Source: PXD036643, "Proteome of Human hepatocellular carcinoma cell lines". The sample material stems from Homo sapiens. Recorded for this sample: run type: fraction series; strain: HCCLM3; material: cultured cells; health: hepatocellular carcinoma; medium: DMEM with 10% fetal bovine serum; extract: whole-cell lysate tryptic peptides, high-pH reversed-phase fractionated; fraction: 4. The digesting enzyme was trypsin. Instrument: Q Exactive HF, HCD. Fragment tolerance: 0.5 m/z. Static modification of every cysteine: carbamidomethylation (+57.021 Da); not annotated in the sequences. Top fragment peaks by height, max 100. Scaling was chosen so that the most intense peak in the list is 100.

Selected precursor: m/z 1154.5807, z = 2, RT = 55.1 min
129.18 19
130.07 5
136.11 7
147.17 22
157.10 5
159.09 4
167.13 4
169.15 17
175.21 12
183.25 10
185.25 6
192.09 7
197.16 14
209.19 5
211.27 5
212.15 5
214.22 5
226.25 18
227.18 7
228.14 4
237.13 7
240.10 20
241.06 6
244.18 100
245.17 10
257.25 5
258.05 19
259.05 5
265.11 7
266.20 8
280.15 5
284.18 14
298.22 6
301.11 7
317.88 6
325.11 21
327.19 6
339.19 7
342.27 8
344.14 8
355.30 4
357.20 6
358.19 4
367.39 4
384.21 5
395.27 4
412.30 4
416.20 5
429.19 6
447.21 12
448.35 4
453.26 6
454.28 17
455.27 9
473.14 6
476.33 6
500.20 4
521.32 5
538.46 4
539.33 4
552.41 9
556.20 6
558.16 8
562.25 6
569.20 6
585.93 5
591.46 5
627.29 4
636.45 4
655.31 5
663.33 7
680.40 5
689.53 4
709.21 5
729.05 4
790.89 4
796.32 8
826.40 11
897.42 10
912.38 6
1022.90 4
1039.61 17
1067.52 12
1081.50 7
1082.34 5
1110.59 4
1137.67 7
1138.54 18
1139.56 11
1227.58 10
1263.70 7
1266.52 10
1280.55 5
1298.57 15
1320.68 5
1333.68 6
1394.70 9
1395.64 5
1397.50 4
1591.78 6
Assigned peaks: y1-H2O (129.18); y1 (147.17); y2-H2O (226.25); a2 (237.13); y2 (244.18); b2 (265.11); y3-H2O (339.19); b3-H2O (344.14); y3 (357.20); y4 (454.28); y5 (591.46); y16^2 (796.32); y12-H2O (1263.70); y13-H2O (1320.68); y16 (1591.78)
First choice: YTPVQQGPVGVNVTYGGDPIPK with a sodium ion in place of a proton (+21.982 Da); the site is not settled (prob. 0.40)